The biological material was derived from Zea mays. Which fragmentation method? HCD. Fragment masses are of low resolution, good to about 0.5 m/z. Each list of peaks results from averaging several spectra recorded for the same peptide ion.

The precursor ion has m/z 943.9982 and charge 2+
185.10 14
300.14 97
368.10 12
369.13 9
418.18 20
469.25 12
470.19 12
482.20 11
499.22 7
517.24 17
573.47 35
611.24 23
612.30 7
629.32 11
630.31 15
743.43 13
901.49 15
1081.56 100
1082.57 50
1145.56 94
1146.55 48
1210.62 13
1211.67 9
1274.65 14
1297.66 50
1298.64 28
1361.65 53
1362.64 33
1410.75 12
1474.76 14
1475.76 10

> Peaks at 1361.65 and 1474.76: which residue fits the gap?
The gap is 113.11, which matches leucine or isoleucine (L/I), residue mass 113.08.

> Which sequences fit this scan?
ADILISEPM(+15.99)GTLLVNER, 0.99

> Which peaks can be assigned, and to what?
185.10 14 unknown
300.14 97 b3
368.10 12 unknown
369.13 9 unknown
418.18 20 y3
469.25 12 unknown
470.19 12 unknown
482.20 11 unknown
499.22 7 y4-18
517.24 17 y4
573.47 35 y10(2+)
611.24 23 unknown
612.30 7 unknown
629.32 11 unknown
630.31 15 y5
743.43 13 y6
901.49 15 y8
1081.56 100 unknown
1082.57 50 unknown
1145.56 94 y10
1146.55 48 y10 isotope
1210.62 13 unknown
1211.67 9 unknown
1274.65 14 y11
1297.66 50 unknown
1298.64 28 unknown
1361.65 53 y12
1362.64 33 y12 isotope
1410.75 12 unknown
1474.76 14 y13
1475.76 10 y13 isotope

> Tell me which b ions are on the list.
b3.

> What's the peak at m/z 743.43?
Peak m/z 743.43 -> y6: the last 6 residues (LLVNER), charge 1+.